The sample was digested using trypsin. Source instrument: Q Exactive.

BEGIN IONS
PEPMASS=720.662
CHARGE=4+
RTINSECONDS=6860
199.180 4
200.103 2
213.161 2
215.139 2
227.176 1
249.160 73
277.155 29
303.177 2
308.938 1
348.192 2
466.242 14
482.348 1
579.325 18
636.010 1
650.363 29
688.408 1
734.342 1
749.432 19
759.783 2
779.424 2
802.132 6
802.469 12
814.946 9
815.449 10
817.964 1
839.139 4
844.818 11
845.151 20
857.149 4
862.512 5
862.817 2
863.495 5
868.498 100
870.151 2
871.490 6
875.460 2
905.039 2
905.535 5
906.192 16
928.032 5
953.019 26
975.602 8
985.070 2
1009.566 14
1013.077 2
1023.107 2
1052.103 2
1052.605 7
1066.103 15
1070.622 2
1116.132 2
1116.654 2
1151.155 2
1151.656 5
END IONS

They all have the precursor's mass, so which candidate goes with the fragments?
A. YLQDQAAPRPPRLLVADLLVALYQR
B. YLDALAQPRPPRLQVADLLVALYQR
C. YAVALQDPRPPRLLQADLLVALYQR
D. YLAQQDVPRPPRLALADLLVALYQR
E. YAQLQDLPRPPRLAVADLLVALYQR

Option: D; peptide: YLAQQDVPRPPRLALADLLVALYQR.

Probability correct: 0.99
Peak assignments: internal-LL-CO = 199.180 | internal-AQ = 200.103 | internal-LV = 213.161 | internal-LL = 227.176 | a2 = 249.160 | b2 = 277.155 | y2 = 303.177 | b3 = 348.192 | y3 = 466.242 | y4 = 579.325 | y5 = 650.363 | y6 = 749.432 | y21+++ = 802.132 | y21+++ 13C = 802.469 | y22+++ = 844.818 | y22+++ 13C = 845.151 | y7 = 862.512 | y23+++ = 868.498 | y16++ = 905.039 | y24+++ = 906.192 | b17++ = 953.019 | y8 = 975.602 | b18++ = 1009.566 | y18-NH3++ = 1023.107 | b19++ = 1066.103 | b21++ = 1151.155